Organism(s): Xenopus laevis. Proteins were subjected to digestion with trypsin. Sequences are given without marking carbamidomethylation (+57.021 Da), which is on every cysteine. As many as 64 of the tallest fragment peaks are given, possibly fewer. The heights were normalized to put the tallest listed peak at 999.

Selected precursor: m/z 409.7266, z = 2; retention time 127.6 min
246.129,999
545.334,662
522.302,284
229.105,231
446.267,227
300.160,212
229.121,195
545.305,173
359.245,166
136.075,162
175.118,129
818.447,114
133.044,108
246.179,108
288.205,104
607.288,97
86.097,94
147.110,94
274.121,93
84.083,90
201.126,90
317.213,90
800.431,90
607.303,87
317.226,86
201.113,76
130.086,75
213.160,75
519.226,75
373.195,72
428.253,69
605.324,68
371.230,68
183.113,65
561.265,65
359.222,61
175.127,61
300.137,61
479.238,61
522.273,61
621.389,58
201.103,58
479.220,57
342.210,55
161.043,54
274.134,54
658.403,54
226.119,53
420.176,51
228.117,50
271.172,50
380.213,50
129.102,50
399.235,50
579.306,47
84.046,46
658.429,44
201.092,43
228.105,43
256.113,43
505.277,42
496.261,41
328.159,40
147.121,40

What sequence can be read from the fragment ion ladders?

Converting the precursor at m/z 409.7266 (2+) to neutral mass gives 817.439 Da.

Series: y; read from: C-terminus; start: water plus a proton (19.018):
y1 147.110: +128.092 = K
y2 246.179: +99.069 = V
y3 317.213: +71.034 = A
y4 446.267: +129.054 = E
y5 545.334: +99.067 = V
y6 658.403: +113.069 = L/I
End of the y ladder to MH+: 160.04 = C(+57.02)

The b ladder begins at 1.007 (a proton) and is read from the N-terminus:
b2 274.121: +273.114 = a gap, perhaps C(+57.02) + L/I, or S + W
b3 373.195: +99.074 = V

The peptide that matches is CIVEAVK, with a calculated mass of 817.437 Da. The ladders do not distinguish L from I.

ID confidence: near certain
Fragment assignments: immonium E-H2O = 84.046, immonium K-NH3 = 84.083, immonium L/I = 86.097, y1-H2O = 129.102, y1-NH3 = 130.086, a1 = 133.044, y1 = 147.110, a2 = 246.129, y2 = 246.179, b2-H2O = 256.113, b2 = 274.121, y3 = 317.213, b3 = 373.195, y4-H2O = 428.253, y4 = 446.267, y5 = 545.334, y6 = 658.403, parent = 818.447